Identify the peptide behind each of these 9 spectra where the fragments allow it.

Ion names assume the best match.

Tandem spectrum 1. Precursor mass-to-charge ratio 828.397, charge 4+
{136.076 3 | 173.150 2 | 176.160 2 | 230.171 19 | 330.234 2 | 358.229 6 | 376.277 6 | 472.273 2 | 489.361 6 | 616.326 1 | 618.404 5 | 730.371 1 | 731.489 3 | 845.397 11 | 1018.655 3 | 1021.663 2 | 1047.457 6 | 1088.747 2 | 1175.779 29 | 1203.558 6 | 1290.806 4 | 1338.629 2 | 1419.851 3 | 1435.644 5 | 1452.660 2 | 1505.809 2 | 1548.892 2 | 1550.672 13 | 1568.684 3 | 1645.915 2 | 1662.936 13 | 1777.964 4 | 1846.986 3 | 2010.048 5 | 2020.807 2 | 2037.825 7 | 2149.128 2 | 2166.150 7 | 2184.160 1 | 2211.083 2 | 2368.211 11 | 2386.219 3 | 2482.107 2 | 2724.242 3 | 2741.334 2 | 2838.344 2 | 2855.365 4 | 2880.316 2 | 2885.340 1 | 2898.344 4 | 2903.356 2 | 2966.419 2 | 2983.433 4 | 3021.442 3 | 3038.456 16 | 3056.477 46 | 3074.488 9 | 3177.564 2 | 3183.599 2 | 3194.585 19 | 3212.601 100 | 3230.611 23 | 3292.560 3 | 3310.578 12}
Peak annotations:
136.076: immonium Y
230.171: tag ion
330.234: a1+
358.229: b1+
376.277: y1+
472.273: b2+
489.361: y2+
616.326: b4+
618.404: y3+
730.371: b5+
731.489: y4+
845.397: b6+
1047.457: b8+
1088.747: y5+
1175.779: y6+
1203.558: b9+
1290.806: y7+
1419.851: y8+
1435.644: b11-H3PO4+
1548.892: y9+
1550.672: b12-H3PO4+
1645.915: y10-NH3+
1662.936: y10+
1777.964: y11+
1846.986: y12-H3PO4+
2010.048: y13-H3PO4+
2037.825: b16-H3PO4+
2166.150: y14-H3PO4+
2368.211: y16-H3PO4+
2482.107: b18-H3PO4+
2724.242: b20-H3PO4+
2741.334: y20-H3PO4+
2855.365: y21-H3PO4+
3310.578: precursor+
Proposed sequence: (+229.16)-QNGSNDSDRYS(+79.97)DNEEDSK(+229.16)IELK(+229.16)
How sure: 99%
Molecular formula: C125[13C]12H220N34[15N]3O55P | Bond coverage: 18 of 21 | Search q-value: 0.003 | Source protein: Lamina-associated polypeptide 2, isoforms beta/gamma (TMPO, P42167) | Measured neutral mass: 3309.559 Da

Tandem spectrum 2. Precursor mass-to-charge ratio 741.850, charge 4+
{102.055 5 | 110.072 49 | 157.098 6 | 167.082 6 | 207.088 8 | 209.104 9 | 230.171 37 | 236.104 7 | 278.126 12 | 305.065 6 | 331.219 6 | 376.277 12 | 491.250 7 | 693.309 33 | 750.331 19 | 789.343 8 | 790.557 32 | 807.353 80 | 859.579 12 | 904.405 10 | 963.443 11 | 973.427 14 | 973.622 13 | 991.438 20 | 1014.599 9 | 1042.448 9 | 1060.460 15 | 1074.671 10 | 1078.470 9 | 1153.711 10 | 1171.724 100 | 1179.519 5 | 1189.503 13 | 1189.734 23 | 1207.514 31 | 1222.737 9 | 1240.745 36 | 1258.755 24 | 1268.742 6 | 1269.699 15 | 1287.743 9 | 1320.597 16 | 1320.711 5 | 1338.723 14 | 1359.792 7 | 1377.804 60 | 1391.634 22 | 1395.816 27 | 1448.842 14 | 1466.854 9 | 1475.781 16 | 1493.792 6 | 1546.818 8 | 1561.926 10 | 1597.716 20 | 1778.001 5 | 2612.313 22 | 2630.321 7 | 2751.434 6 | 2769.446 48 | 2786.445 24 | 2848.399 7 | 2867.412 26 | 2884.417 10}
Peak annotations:
102.055: immonium E
110.072: immonium H
209.104: internal AH
230.171: tag ion
305.065: internal HS(+79.97)
331.219: b1+
376.277: y1+
491.250: b2+
693.309: b4+
750.331: b5+
789.343: b6-H2O+
790.557: y3+
807.353: b6+
859.579: y4-H3PO4+
904.405: b7+
963.443: a8+
973.427: b8-H2O+
973.622: y5-H3PO4+
991.438: b8+
1060.460: b9-H2O+
1074.671: y6-H3PO4+
1078.470: b9+
1171.724: y7-H3PO4+
1179.519: a10+
1189.503: b10-H2O+
1207.514: b10+
1269.699: y7+
1320.597: b11+
1338.723: y8-H3PO4+
1391.634: b12+
1475.781: y9-H3PO4+
1546.818: y10-H3PO4+
1597.716: b14-H3PO4+
Proposed sequence: (+229.16)-TC(+57.02)SDGGPSSELAHS(+79.97)PTNS(+79.97)GK(+229.16)K(+229.16)
How sure: 98%
Molecular formula: C108[13C]12H199N30[15N]3O47P2S | Bond coverage: 14 of 20 | Source protein: Inactive tyrosine-protein kinase PRAG1 (PRAG1, Q86YV5) | Measured neutral mass: 2963.371 Da

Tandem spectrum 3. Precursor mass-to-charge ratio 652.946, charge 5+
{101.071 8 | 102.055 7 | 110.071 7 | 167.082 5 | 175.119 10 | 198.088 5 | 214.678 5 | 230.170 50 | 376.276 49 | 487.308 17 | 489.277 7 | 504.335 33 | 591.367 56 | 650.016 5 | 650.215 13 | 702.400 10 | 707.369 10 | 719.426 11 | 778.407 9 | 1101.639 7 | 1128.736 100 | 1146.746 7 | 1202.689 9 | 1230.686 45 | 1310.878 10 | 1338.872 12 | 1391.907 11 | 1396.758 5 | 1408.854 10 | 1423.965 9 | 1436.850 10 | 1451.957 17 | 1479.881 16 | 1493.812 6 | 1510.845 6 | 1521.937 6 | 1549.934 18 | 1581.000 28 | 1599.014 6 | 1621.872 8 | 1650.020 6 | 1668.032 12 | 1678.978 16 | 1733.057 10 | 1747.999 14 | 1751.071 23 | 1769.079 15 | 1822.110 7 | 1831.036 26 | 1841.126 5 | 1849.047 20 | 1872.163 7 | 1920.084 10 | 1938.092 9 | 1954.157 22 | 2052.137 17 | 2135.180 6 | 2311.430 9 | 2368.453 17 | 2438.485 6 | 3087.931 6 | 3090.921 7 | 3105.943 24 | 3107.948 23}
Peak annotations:
101.071: immonium Q
102.055: immonium E
230.170: tag ion
376.276: y1+
487.308: y2-NH3+
504.335: y2+
591.367: y3+
702.400: y4-NH3+
719.426: y4+
1128.736: b4-H3PO4+
1338.872: b6-H3PO4+
1408.854: a6+
1436.850: b6+
1451.957: b7-H3PO4+
1521.937: a7+
1549.934: b7+
1581.000: b8-H3PO4+
1668.032: b9-H3PO4+
1678.978: b8+
1747.999: b9-H2O+
1769.079: b10-H3PO4+
1849.047: b10-H2O+
1920.084: b11-H2O+
1938.092: b11+
1954.157: b12-H3PO4+
2052.137: b12+
2135.180: b13-CH4SO+
Proposed sequence: (+229.16)-DK(+229.16)K(+229.16)S(+79.97)PLIESTANM(+15.99)DNNQSQK(+229.16)
How sure: 99%
Molecular formula: C123[13C]16H235N32[15N]4O48PS | Bond coverage: 9 of 19 | Source protein: Protein phosphatase 1 regulatory subunit 12A (PPP1R12A, O14974) | Measured neutral mass: 3259.694 Da

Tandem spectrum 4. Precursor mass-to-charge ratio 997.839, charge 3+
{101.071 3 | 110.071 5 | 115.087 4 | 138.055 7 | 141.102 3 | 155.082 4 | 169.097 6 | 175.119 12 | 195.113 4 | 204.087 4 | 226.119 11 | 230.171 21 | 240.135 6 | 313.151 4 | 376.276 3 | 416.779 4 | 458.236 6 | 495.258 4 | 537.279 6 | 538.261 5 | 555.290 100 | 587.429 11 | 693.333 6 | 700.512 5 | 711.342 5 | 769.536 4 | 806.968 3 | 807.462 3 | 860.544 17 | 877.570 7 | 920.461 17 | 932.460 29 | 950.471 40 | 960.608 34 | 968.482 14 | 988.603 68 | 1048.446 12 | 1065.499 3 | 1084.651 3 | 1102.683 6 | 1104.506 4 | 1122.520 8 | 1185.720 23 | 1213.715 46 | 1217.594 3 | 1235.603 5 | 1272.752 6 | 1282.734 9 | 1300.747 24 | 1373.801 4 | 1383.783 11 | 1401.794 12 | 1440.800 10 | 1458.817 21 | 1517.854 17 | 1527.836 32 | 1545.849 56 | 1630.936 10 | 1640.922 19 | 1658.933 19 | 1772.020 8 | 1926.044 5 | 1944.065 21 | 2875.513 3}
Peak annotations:
101.071: immonium Q
141.102: internal PA-CO
155.082: internal PG
169.097: internal PA
175.119: y1+
195.113: internal PP
226.119: internal QP
230.171: tag ion
240.135: internal PAA
313.151: internal PQS
458.236: y4+
537.279: y5-H2O+
538.261: y5-NH3+
555.290: y5+
587.429: b1+
700.512: b2+
711.342: y7-H3PO4+
860.544: b3+
950.471: y10-H3PO4+
960.608: a4+
988.603: b4+
1048.446: y10+
1065.499: y11-H3PO4+
1122.520: y12-H3PO4+
1185.720: a6+
1213.715: b6+
1235.603: y13-H3PO4+
1272.752: a7+
1282.734: b7-H2O+
1300.747: b7+
1373.801: a8+
1383.783: b8-H2O+
1401.794: b8+
1440.800: b9-H2O+
1458.817: b9+
1517.854: a10+
1527.836: b10-H2O+
1545.849: b10+
1630.936: a11+
1640.922: b11-H2O+
1658.933: b11+
1772.020: b12+
1926.044: b14-H2O+
1944.065: b14+
Proposed sequence: (+229.16)-K(+229.16)LC(+57.02)QPQSTGSLLGDPAASS(+79.97)PPGER
How sure: 85%
Alternative assignments: (+229.16)-K(+229.16)LC(+57.02)QPQSTGSLLGDPAAS(+79.97)SPPGER [15%]
The site of the modification is ambiguous.
Molecular formula: C118[13C]8H210N33[15N]2O44PS | Bond coverage: 15 of 23 | Source protein: RNA polymerase II elongation factor ELL (ELL, P55199) | Measured neutral mass: 2990.495 Da

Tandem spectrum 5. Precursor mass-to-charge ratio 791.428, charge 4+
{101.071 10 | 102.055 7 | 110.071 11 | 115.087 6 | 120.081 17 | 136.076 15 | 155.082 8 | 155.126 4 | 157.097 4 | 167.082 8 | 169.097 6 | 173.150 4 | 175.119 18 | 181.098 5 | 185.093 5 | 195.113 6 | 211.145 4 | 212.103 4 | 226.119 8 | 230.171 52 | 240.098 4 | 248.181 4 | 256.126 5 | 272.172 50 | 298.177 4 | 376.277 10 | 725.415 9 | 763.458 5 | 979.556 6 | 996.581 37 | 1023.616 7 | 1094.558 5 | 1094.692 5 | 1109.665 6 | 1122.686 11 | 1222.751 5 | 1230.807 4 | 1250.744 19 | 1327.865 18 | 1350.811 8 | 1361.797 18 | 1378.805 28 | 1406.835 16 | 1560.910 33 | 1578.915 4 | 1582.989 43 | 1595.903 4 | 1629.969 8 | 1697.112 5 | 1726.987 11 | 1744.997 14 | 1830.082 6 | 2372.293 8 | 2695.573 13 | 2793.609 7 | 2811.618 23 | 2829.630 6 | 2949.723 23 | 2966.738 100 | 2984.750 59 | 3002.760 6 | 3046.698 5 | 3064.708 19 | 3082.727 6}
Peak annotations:
101.071: immonium Q
175.119: y1+
230.171: tag ion
272.172: y2+
298.177: internal PSL
725.415: b5-NH3+
996.581: y7-H3PO4+
1023.616: b8+
1094.558: y7+
1094.692: a9+
1109.665: y8-H3PO4+
1122.686: b9+
1222.751: y9-H3PO4+
1250.744: b10+
1350.811: a11+
1378.805: b11+
1406.835: y11-H3PO4+
1560.910: b13-H3PO4+
1744.997: b15-H3PO4+
Proposed sequence: (+229.16)-TASRPAPLVQQLS(+79.97)PSLLPNSK(+229.16)S(+79.97)PR
How sure: 80%
Alternative assignments: (+229.16)-TASRPAPLVQQLS(+79.97)PSLLPNS(+79.97)K(+229.16)SPR [5%]
The site of the modification is ambiguous.
Source protein: ATPase MORC2 (MORC2, Q9Y6X9) | Measured neutral mass: 3161.683 Da

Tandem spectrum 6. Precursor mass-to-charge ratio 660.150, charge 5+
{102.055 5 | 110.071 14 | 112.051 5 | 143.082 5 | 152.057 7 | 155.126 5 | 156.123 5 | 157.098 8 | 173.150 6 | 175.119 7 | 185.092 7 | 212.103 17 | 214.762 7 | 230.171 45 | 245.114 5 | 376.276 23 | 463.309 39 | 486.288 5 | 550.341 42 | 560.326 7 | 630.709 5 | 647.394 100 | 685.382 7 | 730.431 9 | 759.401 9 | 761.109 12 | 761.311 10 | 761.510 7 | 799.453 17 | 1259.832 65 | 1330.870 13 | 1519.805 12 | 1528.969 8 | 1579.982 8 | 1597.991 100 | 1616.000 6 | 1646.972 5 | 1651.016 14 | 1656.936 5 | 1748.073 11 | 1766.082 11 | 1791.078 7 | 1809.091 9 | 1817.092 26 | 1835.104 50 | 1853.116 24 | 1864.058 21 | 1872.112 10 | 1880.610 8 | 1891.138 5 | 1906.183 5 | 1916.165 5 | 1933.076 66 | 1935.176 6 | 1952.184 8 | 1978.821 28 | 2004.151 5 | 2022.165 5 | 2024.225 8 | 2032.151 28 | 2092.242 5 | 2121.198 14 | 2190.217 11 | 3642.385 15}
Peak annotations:
157.098: internal PS-CO
185.092: internal PS
230.171: tag ion
376.276: y1+
463.309: y2+
550.341: y3+
647.394: y4+
730.431: y5-H3PO4+
1259.832: b5+
1330.870: b6+
1528.969: b8+
1597.991: b9-H3PO4+
1766.082: b11-H3PO4+
1853.116: b12-H3PO4+
1864.058: b11+
1933.076: b12-H2O+
1952.184: b13-H3PO4+
2032.151: b13-H2O+
2121.198: b14+
2190.217: b15-H2O+
Proposed sequence: (+229.16)-SLK(+229.16)K(+229.16)DAPTS(+79.97)PASVASSSST(+79.97)PSSK(+229.16)
How sure: 30%
Alternative assignments: (+229.16)-SLK(+229.16)K(+229.16)DAPTS(+79.97)PASVAS(+79.97)SSSTPSSK(+229.16) [10%]; (+229.16)-SLK(+229.16)K(+229.16)DAPTSPAS(+79.97)VASSSST(+79.97)PSSK(+229.16) [10%]; (+229.16)-SLK(+229.16)K(+229.16)DAPTS(+79.97)PASVASSS(+79.97)STPSSK(+229.16) [5%]
The site of the modification is ambiguous.
Measured neutral mass: 3295.714 Da

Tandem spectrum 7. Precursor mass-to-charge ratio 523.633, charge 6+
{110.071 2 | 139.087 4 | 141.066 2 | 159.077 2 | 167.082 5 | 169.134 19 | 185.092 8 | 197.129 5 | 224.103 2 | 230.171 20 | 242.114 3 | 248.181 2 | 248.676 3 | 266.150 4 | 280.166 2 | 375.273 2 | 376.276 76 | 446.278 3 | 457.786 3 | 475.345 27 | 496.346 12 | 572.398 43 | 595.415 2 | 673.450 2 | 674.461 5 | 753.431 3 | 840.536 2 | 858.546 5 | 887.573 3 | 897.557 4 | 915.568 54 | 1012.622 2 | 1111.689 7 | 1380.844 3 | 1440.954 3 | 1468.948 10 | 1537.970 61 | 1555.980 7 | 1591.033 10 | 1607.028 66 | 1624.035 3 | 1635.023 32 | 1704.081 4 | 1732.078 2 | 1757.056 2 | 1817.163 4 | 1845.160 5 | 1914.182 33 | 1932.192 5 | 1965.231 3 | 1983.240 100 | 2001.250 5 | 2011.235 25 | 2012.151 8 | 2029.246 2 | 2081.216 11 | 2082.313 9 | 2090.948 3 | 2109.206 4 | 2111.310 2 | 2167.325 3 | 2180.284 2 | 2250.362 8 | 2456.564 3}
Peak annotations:
167.082: internal SP-H2O
169.134: internal PV-CO
185.092: internal SP
197.129: internal PV
224.103: internal PSG-H2O
230.171: tag ion
242.114: internal PSG
376.276: y1+
475.345: y2+
572.398: y3+
673.450: y4+
674.461: b2+
840.536: b4-H2O+
858.546: b4+
887.573: a5+
897.557: b5-H2O+
915.568: b5+
1012.622: b6+
1111.689: b7+
1440.954: a8+
1468.948: b8+
1537.970: b9-H2O+
1555.980: b9+
1635.023: b10-H2O+
1732.078: b11-H2O+
1845.160: b12-H2O+
1932.192: b13-H3PO4+
2012.151: b13-H2O+
2029.246: b14-H3PO4+
2109.206: b14-H2O+
Proposed sequence: (+229.16)-K(+229.16)SPSGPVK(+229.16)SPPLS(+79.97)PVGT(+79.97)TPVK(+229.16)
How sure: 40%
Alternative assignments: (+229.16)-K(+229.16)SPSGPVK(+229.16)S(+79.97)PPLS(+79.97)PVGTTPVK(+229.16) [25%]; (+229.16)-K(+229.16)SPSGPVK(+229.16)S(+79.97)PPLSPVGT(+79.97)TPVK(+229.16) [20%]; (+229.16)-K(+229.16)SPSGPVK(+229.16)SPPLS(+79.97)PVGTT(+79.97)PVK(+229.16) [5%]
The site of the modification is ambiguous.
Source protein: Ashwin (C2orf49, Q9BVC5) | Measured neutral mass: 3135.754 Da

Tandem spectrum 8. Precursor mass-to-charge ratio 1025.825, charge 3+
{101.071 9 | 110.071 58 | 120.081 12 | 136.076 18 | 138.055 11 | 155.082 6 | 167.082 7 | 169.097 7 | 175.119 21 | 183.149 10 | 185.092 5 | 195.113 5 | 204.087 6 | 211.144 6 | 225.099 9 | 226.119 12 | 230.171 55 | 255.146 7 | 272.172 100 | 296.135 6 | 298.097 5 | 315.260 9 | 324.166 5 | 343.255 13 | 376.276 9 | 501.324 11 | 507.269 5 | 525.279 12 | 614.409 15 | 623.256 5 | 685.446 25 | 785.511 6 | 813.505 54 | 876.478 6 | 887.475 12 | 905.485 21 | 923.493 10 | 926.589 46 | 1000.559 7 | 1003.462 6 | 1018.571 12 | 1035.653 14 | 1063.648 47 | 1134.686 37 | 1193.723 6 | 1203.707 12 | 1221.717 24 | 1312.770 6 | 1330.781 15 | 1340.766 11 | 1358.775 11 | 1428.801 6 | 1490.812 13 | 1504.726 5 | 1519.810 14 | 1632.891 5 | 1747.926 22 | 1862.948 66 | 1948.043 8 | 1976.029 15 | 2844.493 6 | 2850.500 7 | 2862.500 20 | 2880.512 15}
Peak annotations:
101.071: immonium Q
110.071: immonium H
167.082: internal PS-H2O
175.119: y1+
183.149: internal LP-CO
185.092: internal PS
211.144: internal LP
225.099: internal SH
230.171: tag ion
255.146: y2-NH3+
272.172: y2+
296.135: internal HAS
298.097: internal HC(+57.02)
315.260: a1+
343.255: b1+
501.324: b3+
525.279: y5-H3PO4+
614.409: b4+
623.256: y5+
685.446: b5+
785.511: a6+
813.505: b6+
926.589: b7+
1003.462: y9-H3PO4+
1035.653: a8+
1063.648: b8+
1134.686: b9+
1193.723: a10+
1203.707: b10-H2O+
1221.717: b10+
1330.781: a11+
1340.766: b11-H2O+
1358.775: b11+
Proposed sequence: (+229.16)-LGTLAQLHASHC(+57.02)LDDLPLST(+79.97)PSS(+79.97)PR
How sure: 75%
Alternative assignments: (+229.16)-LGTLAQLHASHC(+57.02)LDDLPLS(+79.97)TPSS(+79.97)PR [20%]
The site of the modification is ambiguous.
Source protein: Zinc finger FYVE domain-containing protein 26 (ZFYVE26, Q68DK2) | Measured neutral mass: 3074.453 Da

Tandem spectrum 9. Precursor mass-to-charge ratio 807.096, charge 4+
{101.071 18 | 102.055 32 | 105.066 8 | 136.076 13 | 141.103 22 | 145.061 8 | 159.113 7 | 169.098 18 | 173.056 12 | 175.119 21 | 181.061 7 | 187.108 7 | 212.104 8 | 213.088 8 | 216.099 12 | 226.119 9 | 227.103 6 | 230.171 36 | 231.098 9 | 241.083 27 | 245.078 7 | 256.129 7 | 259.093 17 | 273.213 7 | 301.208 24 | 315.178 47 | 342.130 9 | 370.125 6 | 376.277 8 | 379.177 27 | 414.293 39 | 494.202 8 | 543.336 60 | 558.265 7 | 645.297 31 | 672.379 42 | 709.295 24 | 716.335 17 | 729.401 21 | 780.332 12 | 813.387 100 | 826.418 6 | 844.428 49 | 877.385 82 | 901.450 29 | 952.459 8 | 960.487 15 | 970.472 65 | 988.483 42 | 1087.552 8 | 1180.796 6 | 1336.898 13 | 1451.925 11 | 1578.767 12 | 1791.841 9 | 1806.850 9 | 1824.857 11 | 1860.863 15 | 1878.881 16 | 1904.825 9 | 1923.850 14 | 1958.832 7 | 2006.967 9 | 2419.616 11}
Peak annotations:
101.071: immonium Q
102.055: immonium E
141.103: internal PA-CO
145.061: internal GS
159.113: internal SV-CO
169.098: internal PA
173.056: internal GD
175.119: y1+
187.108: internal SV
216.099: internal SQ
226.119: internal QP
230.171: tag ion
231.098: internal EE-CO
241.083: internal EE-H2O
256.129: internal PAS
259.093: internal EE
273.213: a1+
301.208: b1+
315.178: y3-CH4SO+
379.177: y3+
414.293: b2+
494.202: y4+
543.336: b3+
558.265: y5-CH4SO+
645.297: y6-CH4SO+
672.379: b4+
709.295: y6+
716.335: y7-CH4SO+
729.401: b5+
780.332: y7+
813.387: y8-CH4SO+
826.418: b6-H2O+
844.428: b6+
877.385: y8+
901.450: b7+
960.487: a8+
970.472: b8-H2O+
988.483: b8+
1087.552: b9+
Proposed sequence: (+229.16)-ALEEGDGSVSGSS(+79.97)PRSDIS(+79.97)QPASQDGM(+15.99)R
How sure: 15%
Alternative assignments: (+229.16)-ALEEGDGSVSGSS(+79.97)PRS(+79.97)DISQPASQDGM(+15.99)R [15%]; (+229.16)-ALEEGDGSVS(+79.97)GSS(+79.97)PRSDISQPASQDGM(+15.99)R [10%]; (+229.16)-ALEEGDGSVSGS(+79.97)S(+79.97)PRSDISQPASQDGM(+15.99)R [10%]
The site of the modification is ambiguous.
Measured neutral mass: 3224.355 Da

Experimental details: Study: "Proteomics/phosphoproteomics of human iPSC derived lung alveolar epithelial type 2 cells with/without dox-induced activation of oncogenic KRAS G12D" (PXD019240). Sample organism: Homo sapiens. The protease here was trypsin. Mass spectrometer used: Q Exactive HF-X. Fragment m/z values are singly charged equivalents where a charge could be assigned, and as recorded otherwise.